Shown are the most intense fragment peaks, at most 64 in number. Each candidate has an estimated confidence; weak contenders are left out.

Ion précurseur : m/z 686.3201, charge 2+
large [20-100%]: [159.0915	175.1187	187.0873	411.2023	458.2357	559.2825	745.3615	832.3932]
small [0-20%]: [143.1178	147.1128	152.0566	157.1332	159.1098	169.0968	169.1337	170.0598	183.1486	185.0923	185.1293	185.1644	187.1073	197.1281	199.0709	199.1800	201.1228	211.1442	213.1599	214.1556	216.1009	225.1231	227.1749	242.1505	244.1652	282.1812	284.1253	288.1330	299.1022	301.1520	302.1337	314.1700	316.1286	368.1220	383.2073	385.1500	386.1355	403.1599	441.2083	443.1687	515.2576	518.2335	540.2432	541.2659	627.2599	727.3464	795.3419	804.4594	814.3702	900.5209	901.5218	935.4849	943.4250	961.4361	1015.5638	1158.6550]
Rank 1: (pyro)-QIWESWTPADR
Est. probability: 99%
PTMs: cyclisation to pyroglutamate on the N-terminus
Precursor mass error: +0.1 ppm
From protein: TRAP dicarboxylate transporter, DctP subunit (Rmet_1150, Q1LP90)
Location: 251-261
Organism: Cupriavidus metallidurans
Precursor neutral mass: 1370.626 Da
Fragment matches:
175.12,y1
458.24,y4
559.28,y5
745.36,y6
832.39,y7
961.44,y8
225.12,b2
411.20,b3
540.24,b4
441.21,y4-17
727.35,y6-18
943.43,y8-18
795.34,b6-18
197.13,a2
383.21,a3
169.10,int PA
284.13,int PAD
288.13,int WT
316.13,int WE
385.15,int WES-18
403.16,int WES
159.09,imm W

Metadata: The sample originates from Cupriavidus metallidurans CH34. Recorded for this sample: medium: Tris-buffered mineral salt medium with sodium gluconate. Peptides were produced with trypsin as the protease. Fragmentation by HCD; spectra measured on Orbitrap Exploris 480.